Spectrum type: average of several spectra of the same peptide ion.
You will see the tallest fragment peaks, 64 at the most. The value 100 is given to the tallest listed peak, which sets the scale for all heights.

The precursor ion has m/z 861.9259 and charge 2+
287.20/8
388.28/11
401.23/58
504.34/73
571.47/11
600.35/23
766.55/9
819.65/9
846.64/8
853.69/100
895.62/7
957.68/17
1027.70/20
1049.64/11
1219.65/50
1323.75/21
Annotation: 504.34: y4, 766.55: y6 +FD, 401.23: b3 +RED, 600.35: b5 +AQ, 957.68: b8 +PLF, 1219.65: b10 +FD, 287.20: y2-NH3, 388.28: y3-NH3, 895.62: y7-H2O
Sequence: REDAQPLFFDVTER
Confidence in the match: fairly confident, 90%
Mods: none
Formula: C76H115N21O25
Order taken from the database: R1-D3, A4-Q5, P6-F8, F9-D10, V11-R14

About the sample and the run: The specimen is from Zea mays. Fragmentation used: HCD. Expect fragment mass errors of up to 0.5 m/z.